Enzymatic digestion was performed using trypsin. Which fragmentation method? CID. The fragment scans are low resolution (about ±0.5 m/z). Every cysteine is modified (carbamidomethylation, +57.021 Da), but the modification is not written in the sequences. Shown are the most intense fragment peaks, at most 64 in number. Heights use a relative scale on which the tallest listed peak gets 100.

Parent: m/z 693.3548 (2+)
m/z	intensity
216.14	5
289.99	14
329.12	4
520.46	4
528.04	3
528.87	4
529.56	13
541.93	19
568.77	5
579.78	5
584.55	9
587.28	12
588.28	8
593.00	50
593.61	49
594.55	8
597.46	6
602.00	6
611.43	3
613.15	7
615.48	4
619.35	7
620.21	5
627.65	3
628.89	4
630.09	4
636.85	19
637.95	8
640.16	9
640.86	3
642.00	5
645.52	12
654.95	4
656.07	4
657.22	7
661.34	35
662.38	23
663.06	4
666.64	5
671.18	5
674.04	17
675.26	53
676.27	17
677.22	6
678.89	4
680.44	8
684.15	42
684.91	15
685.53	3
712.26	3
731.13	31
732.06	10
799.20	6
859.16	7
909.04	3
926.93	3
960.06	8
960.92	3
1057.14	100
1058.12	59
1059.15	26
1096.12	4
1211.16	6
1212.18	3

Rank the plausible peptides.
1) ISKPTQGSPAEDR	very high

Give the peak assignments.
y2+ at 289.99; b3+ at 329.12; y10++ at 529.56; y5+ at 587.28; y11++ at 593.00; y12++ at 636.85; y6-NH3+ at 657.22; y6+ at 674.04; p-H2O++ at 684.15; b7+ at 712.26; y7+ at 731.13; y7+ isotope at 732.06; b8+ at 799.20; y8+ at 859.16; y9+ at 960.06; y9+ isotope at 960.92; y10+ at 1057.14; y10+ isotope at 1058.12

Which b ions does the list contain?
b3, b7 and b8.

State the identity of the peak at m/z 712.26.
Identity of m/z 712.26: b7+ - the first 7 residues (ISKPTQG), charge 1+.

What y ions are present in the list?
y2, y5, y6, y7, y8, y9, y10, y11 and y12.

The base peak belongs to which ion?
The peak at m/z 1057.14 is assigned to y10+, which represents the last 10 residues (PTQGSPAEDR), charge 1+.